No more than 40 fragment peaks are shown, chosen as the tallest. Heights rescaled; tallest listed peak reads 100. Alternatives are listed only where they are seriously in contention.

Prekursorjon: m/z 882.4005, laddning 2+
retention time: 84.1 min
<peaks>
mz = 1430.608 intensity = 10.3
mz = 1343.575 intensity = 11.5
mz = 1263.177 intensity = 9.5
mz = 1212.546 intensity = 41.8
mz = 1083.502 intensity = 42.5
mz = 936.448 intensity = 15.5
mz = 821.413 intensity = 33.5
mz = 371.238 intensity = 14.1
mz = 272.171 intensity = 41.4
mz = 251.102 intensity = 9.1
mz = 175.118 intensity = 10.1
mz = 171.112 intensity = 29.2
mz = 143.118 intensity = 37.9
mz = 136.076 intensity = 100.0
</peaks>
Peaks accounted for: imm. Y at 136.08; a2 at 143.12; b2 at 171.11; y1 at 175.12; int YS at 251.10; y2 at 272.17; y3 at 371.24; y7 at 821.41; y8 at 936.45; y9 at 1083.50; y10 at 1212.55; y11 at 1343.58; y12 at 1430.61
Possible sequences:
1) AVYSMEFDSYAEVPR, secure, 99%
Precursor error: -0.4 ppm
Explained intensity: 98%
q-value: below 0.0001
Neutral mass: 1762.786 Da
Stretches of unproven order: A1-V2, S9-E12

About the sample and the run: Derived from Microbacterium sp. LEw-1055. Experimental condition: strain: Viu22. Enzymatic digestion was performed using trypsin. MS used: Q Exactive HF.